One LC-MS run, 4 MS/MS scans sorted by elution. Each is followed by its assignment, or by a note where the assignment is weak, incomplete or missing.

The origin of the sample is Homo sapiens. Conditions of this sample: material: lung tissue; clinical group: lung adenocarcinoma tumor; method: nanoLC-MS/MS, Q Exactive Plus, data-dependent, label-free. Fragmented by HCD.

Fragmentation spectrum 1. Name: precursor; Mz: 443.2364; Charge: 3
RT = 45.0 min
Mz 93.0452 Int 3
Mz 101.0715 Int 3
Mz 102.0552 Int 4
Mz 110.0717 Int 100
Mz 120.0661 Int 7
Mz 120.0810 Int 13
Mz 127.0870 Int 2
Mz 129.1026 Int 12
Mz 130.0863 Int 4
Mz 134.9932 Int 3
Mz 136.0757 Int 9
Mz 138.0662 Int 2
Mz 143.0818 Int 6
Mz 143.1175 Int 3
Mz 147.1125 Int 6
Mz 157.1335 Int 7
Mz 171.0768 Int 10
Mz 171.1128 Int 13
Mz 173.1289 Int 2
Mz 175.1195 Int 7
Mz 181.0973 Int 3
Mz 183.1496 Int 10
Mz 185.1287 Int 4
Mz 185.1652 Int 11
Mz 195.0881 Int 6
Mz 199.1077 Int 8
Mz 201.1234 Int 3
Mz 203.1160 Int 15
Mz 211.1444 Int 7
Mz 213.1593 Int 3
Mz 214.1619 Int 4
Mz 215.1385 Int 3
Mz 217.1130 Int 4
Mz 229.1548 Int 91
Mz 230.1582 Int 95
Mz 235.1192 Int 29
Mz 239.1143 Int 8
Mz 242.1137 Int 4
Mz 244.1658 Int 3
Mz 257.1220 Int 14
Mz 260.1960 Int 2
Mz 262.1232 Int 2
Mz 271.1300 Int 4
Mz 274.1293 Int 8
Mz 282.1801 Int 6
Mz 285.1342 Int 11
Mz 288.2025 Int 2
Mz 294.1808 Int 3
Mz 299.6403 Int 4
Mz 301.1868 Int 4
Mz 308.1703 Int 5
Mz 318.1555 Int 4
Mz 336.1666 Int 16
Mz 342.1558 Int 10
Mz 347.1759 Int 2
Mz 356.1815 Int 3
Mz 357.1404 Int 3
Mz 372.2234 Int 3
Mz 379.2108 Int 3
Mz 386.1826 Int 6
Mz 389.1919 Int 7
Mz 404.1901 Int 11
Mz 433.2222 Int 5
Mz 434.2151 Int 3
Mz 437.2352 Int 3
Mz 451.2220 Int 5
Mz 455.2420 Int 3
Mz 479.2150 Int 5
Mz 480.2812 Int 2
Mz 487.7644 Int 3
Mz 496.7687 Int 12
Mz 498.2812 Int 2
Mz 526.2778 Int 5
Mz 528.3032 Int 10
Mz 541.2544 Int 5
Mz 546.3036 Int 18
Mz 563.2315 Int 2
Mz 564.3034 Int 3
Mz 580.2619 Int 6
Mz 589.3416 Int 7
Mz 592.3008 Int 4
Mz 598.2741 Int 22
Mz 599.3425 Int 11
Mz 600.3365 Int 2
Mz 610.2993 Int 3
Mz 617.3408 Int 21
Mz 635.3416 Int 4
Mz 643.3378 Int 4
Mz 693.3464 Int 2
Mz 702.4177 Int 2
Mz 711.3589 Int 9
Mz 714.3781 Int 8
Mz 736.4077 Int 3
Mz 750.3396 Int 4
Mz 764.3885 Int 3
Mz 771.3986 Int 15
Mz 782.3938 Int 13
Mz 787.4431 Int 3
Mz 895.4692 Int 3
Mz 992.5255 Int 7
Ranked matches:
1. HPTPLALGHFHT - high
Bond coverage: 10 of 11
Source protein: Basement membrane-specific heparan sulfate proteoglycan core protein (HSPG2, P98160)
Location: 3748-3759
Species: Homo sapiens
Stretches of unproven order: H1-P2
Peak identities:
110.0717,immonium H
235.1192,b(2)
598.2741,y(5)
617.3408,b(6)
546.3036,b(5)
336.1666,b(3)
257.1220,y(2)
171.1128,int LG
120.0810,immonium F
782.3938,y(7)
496.7687,y(9)^2+
285.1342,int HF
404.1901,y(3)
183.1496,int PL-CO
342.1558,int GHF
711.3589,y(6)
199.1077,int PT
239.1143,y(2)-H2O
992.5255,y(9)
120.0661,y(1)
211.1444,int PL
157.1335,int LA-CO
589.3416,a(6)
386.1826,y(3)-H2O
195.0881,int GH
282.1801,int PLA
580.2619,y(5)-H2O
541.2544,y(4)
433.2222,b(4)
308.1703,a(3)
479.2150,int GHFH
102.0552,y(1)-H2O
299.6403,y(5)^2+
271.1300,y(4)^2+
217.1130,b(4)^2+
185.1287,int LA
318.1555,b(3)-H2O
379.2108,int ALGH
787.4431,b(8)
437.2352,parent-H2O^3+
356.1815,y(6)^2+
764.3885,y(7)-H2O
455.2420,int LGHF
181.0973,int PT-H2O
487.7644,y(9)-H2O^2+
143.1175,int LG-CO
895.4692,y(8)
693.3464,y(6)-H2O
347.1759,y(6)-H2O^2+
480.2812,int PTPLA
262.1232,y(4)-H2O^2+

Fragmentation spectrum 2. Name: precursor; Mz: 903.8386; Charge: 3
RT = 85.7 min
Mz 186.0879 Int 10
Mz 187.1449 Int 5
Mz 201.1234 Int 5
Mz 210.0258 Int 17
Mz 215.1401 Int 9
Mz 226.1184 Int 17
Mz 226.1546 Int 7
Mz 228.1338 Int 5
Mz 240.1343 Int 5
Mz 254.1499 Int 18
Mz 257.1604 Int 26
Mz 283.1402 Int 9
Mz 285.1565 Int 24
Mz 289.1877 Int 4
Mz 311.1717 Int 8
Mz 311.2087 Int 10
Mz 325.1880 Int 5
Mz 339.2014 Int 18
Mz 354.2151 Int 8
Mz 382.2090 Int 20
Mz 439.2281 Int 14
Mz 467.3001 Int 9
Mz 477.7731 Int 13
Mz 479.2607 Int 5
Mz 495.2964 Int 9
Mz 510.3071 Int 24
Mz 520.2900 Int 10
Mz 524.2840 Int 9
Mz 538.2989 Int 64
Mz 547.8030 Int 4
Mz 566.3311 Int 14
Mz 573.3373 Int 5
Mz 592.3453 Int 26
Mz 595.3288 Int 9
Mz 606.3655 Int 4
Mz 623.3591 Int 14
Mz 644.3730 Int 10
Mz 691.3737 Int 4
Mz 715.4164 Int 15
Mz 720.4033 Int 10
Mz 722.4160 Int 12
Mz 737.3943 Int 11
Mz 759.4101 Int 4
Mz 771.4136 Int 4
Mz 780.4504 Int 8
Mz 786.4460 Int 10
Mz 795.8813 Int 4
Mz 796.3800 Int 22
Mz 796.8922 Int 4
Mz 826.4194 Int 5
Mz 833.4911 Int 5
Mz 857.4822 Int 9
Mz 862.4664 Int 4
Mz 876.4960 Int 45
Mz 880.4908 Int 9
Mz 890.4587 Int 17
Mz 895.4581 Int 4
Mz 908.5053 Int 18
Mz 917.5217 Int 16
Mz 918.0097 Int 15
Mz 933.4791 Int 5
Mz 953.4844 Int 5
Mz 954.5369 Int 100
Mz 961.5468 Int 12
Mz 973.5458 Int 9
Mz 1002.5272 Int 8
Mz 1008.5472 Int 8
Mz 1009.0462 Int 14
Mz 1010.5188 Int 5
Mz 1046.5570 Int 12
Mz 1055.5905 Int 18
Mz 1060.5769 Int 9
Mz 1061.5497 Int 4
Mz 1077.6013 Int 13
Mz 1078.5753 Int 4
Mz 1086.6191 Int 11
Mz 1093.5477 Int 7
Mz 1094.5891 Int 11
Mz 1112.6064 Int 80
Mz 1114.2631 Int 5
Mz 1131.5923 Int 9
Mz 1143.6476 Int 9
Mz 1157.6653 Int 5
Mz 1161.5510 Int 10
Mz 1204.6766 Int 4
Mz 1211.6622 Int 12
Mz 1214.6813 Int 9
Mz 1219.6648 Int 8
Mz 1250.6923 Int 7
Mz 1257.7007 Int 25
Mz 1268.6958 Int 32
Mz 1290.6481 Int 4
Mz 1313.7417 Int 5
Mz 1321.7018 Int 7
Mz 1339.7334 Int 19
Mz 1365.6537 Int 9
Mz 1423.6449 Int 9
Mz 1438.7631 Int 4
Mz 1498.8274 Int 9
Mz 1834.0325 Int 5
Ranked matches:
1. GAGVPGVPGAIPGIGGIAGVGTPAAAAAAAAAAK - high
Bond coverage: 21 of 33
Source protein: Elastin (ELN, P15502)
Location: 279-312
Species: Homo sapiens
Stretches of unproven order: G1-G3, P8-I11, G13-I14, A32-K34
Peak identities:
954.5369,y(12)
1112.6064,y(14)
538.2989,b(7)
876.4960,b(11)
1268.6958,y(16)
257.1604,a(4)
1257.7007,b(16)
285.1565,b(4)
510.3071,a(7)
382.2090,b(5)
1339.7334,y(17)
908.5053,y(23)-H2O^2+
254.1499,int GVP
339.2014,int PGAI
1055.5905,y(13)
226.1184,int PGA
917.5217,y(23)^2+
715.4164,y(9)
439.2281,b(6)
1077.6013,y(27)-H2O^2+
477.7731,y(12)^2+
1211.6622,y(15)
1086.6191,y(27)^2+
1094.5891,y(14)-H2O
644.3730,y(8)
186.0879,b(3)
786.4460,y(10)
520.2900,b(7)-H2O
857.4822,y(11)
1143.6476,b(14)
495.2964,int PGIGGI
1498.8274,b(19)
973.5458,b(12)
354.2151,a(5)
311.1717,int GVPG
1250.6923,y(16)-H2O
201.1234,y(2)-NH3
325.1880,int AGVP
1834.0325,y(23)
228.1338,int AGV
573.3373,y(7)
479.2607,int PGVPGA
240.1343,int PAA
1204.6766,y(30)-NH3^2+
289.1877,y(3)
547.8030,y(14)-H2O^2+

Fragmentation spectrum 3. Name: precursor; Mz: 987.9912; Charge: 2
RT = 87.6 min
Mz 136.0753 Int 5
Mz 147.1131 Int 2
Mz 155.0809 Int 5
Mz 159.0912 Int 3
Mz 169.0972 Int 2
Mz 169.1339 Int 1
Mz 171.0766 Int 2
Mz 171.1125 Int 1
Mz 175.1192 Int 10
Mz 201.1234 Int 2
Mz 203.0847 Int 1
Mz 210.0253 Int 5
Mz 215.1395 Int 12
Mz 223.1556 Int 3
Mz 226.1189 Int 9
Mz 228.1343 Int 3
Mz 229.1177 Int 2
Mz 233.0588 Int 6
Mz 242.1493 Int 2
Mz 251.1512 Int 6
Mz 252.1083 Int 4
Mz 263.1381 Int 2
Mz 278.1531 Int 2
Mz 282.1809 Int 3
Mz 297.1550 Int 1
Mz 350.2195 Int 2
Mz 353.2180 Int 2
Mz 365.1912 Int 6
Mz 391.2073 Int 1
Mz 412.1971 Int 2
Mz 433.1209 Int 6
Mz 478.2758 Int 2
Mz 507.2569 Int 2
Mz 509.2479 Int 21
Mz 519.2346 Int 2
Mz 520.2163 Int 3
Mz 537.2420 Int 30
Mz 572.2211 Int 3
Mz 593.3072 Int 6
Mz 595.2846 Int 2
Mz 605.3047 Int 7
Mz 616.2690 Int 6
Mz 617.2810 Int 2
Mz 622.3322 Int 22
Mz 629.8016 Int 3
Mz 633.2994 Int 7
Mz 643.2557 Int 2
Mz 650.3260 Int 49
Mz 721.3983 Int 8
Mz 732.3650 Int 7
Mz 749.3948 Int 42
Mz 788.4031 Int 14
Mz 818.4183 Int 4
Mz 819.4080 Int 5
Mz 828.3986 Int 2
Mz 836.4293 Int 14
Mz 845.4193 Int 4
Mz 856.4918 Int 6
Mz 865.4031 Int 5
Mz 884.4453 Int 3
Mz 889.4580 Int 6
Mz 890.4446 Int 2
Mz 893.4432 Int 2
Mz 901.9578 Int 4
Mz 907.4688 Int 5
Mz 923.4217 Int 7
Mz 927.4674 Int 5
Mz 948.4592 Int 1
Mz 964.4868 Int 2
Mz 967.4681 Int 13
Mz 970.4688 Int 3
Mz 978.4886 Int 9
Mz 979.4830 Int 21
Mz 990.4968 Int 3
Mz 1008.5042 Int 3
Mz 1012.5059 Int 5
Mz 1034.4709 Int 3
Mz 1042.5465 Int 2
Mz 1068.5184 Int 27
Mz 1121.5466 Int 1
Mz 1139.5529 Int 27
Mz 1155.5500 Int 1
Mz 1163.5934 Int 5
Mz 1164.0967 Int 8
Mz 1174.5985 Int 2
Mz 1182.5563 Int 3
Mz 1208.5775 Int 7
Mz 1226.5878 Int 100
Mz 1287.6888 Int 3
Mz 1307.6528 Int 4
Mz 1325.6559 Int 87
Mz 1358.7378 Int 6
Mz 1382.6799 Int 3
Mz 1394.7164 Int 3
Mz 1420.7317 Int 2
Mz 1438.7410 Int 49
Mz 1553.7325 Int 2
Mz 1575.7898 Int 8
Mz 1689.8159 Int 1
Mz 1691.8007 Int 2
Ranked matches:
1. GDLNHLVSATM(ox)SGVTTSLR - fairly high
Bond coverage: 11 of 18
Stretches of unproven order: G1-D2, S12-L18
Peak identities:
1226.5878,y(12)
1325.6559,y(13)
650.3260,b(6)
1438.7410,y(14)
749.3948,b(7)
537.2420,b(5)
1139.5529,y(11)
1068.5184,y(10)
979.4830,parent-NH3^2+
836.4293,b(8)
788.4031,y(15)^2+
967.4681,y(9)
175.1192,y(1)
1575.7898,y(15)
633.2994,b(6)-NH3
605.3047,y(12)-NH3^2+
732.3650,b(7)-NH3
1208.5775,y(12)-H2O
365.1912,int LNH
889.4580,b(9)-H2O
907.4688,b(9)
819.4080,b(8)-NH3
1307.6528,y(13)-H2O
901.9578,y(17)^2+
818.4183,b(8)-H2O
845.4193,y(16)^2+
252.1083,int NH
1008.5042,b(10)
990.4968,b(10)-H2O
520.2163,b(5)-NH3
890.4446,b(9)-NH3
478.2758,int LNHL
229.1177,int DL
201.1234,int VT
893.4432,y(17)-NH3^2+
519.2346,b(5)-H2O
1420.7317,y(14)-H2O
1121.5466,y(11)-H2O
1689.8159,y(16)
1155.5500,b(11)

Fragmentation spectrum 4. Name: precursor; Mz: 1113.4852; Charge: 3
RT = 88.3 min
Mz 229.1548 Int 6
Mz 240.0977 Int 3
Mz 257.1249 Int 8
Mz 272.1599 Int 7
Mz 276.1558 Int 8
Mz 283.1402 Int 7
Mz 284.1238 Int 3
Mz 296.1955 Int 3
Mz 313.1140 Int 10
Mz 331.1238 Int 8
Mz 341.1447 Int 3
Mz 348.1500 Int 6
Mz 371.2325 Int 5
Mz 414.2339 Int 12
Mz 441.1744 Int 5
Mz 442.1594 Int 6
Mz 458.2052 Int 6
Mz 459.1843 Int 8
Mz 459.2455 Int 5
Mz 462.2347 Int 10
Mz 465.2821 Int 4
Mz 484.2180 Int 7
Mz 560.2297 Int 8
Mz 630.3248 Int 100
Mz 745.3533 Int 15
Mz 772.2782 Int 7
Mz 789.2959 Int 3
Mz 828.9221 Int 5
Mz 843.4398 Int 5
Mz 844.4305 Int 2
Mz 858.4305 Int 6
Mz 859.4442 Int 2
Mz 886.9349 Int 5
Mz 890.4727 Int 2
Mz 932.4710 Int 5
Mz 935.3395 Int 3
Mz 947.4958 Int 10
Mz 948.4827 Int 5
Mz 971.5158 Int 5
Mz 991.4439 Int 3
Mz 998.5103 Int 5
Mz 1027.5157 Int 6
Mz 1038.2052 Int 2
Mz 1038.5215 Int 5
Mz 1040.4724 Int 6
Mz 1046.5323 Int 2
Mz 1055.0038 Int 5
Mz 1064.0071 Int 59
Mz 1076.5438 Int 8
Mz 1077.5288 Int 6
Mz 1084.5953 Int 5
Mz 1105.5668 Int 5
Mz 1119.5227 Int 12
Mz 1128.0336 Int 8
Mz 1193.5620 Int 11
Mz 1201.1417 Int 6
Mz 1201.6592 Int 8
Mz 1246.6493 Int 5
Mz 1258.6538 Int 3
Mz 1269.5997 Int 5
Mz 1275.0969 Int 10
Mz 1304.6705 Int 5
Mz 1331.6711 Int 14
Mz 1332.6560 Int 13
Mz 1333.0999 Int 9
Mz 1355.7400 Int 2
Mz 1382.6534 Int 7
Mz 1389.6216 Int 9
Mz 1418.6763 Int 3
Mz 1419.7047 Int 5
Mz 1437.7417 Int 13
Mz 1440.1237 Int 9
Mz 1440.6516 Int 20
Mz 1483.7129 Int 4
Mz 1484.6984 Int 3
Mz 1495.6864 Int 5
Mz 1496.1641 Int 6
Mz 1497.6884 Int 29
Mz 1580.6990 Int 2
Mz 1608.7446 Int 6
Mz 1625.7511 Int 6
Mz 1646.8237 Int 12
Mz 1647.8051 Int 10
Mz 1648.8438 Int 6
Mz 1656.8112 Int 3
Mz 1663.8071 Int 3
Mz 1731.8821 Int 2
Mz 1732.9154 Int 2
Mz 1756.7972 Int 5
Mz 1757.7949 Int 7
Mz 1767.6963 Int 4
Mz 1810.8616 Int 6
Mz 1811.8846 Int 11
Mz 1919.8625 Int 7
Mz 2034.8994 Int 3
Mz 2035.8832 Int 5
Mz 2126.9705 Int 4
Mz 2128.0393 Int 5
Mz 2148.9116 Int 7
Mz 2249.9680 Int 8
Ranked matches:
1. DSQQTNDYMQPEEDWDRDLLLDPAWEK via the M+1 peak - medium
2. DSQQTN(deam)DYMQPEEDWDRDLLLDPAWEK - very low
Either deamidation, or the instrument picked a heavier isotope.
Source protein: Alpha-actinin-1 (ACTN1, P12814)
Location: 5-31
Species: Homo sapiens
Peak identities (first sequence):
630.3248,y(5)
1064.0071,y(17)^2+
745.3533,y(6)
1119.5227,y(18)-NH3^2+
1193.5620,y(19)^2+
462.2347,y(3)
1275.0969,y(20)^2+
313.1140,b(3)-H2O
1440.1237,y(23)^2+
1389.6216,y(22)^2+
560.2297,b(5)
331.1238,b(3)
1128.0336,y(18)^2+
459.1843,b(4)
276.1558,y(2)
257.1249,int QQ
772.2782,b(7)-NH3
484.2180,int PAWE
858.4305,y(7)
442.1594,b(4)-NH3
1055.0038,y(17)-H2O^2+
441.1744,b(4)-H2O
1495.6864,y(24)-NH3^2+
828.9221,y(13)^2+
971.5158,y(8)
1084.5953,y(9)
2126.9705,y(17)
1656.8112,y(13)
789.2959,b(7)
935.3395,b(8)-NH3
284.1238,int DPA
1355.7400,y(11)